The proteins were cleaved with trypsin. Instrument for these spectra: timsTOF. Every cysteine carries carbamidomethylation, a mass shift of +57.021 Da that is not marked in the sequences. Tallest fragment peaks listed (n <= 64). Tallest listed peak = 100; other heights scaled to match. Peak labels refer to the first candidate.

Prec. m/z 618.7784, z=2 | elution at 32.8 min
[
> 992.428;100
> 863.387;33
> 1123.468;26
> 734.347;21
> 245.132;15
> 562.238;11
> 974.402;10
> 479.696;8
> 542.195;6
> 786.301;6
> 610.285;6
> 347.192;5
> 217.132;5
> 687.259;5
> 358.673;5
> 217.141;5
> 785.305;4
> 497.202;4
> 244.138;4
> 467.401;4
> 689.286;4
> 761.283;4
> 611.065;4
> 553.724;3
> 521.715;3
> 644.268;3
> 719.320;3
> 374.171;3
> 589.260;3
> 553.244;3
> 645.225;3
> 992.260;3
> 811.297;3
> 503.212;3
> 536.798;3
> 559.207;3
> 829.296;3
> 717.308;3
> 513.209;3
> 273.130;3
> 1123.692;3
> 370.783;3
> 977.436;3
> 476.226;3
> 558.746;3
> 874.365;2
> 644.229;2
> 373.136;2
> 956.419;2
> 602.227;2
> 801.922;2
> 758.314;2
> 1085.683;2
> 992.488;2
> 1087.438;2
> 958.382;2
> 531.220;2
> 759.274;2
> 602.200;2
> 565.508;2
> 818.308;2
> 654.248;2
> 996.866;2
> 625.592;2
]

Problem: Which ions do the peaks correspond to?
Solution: 245.132 [b2], 347.192 [y3], 358.673 [y6-H2O++], 373.136 [int. EEN], 374.171 [b3], 503.212 [b4], 553.724 [y9-NH3++], 562.238 [y9++], 717.308 [y6-NH3], 734.347 [y6], 786.301 [b6-NH3], 863.387 [y7], 992.428 [y8], 1123.468 [y9]

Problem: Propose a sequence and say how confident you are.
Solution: LMEENWSAEK 0.99

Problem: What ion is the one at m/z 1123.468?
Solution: The peak at m/z 1123.468 is y9: the last 9 residues (MEENWSAEK), charge 1+.

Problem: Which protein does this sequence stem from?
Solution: Zona pellucida sperm-binding protein 3 (ZP3, P48830), residues 175 to 184.